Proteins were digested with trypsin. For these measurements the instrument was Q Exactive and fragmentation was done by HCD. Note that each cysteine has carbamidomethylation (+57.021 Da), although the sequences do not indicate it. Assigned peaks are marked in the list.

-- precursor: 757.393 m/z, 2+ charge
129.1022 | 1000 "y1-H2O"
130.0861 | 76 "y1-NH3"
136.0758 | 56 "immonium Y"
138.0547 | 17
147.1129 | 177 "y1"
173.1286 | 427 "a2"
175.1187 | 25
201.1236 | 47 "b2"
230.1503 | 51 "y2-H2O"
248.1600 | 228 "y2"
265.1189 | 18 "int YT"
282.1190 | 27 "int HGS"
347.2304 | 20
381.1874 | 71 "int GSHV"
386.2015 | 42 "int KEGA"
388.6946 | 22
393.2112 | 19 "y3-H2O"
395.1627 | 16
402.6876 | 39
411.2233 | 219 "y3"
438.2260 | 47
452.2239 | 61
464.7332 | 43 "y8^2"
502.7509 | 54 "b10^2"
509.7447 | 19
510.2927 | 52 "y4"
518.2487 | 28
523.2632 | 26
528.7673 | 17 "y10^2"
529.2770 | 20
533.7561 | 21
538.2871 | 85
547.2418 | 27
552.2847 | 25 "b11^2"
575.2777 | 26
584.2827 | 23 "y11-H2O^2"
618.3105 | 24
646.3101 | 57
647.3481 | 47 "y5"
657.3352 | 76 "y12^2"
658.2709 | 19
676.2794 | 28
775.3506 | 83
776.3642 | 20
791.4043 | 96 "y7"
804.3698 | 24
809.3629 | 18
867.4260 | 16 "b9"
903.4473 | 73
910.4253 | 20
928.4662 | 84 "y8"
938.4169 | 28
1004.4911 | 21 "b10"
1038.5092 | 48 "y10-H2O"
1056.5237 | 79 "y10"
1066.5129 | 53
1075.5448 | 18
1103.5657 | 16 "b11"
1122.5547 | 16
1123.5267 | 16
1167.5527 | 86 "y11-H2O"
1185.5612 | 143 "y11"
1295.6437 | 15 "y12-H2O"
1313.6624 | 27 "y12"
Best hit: SIKEGAHGSHVYTK
P(correct): 0.99
Mods: none; Molecular formula: C66H104N20O21; Theoretical neutral mass: 1512.7685 Da; Backbone bonds with an ion: 10 of 13; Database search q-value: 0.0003; Order not fixed by the main ion series: S1-I2, G5-A6, G8-S9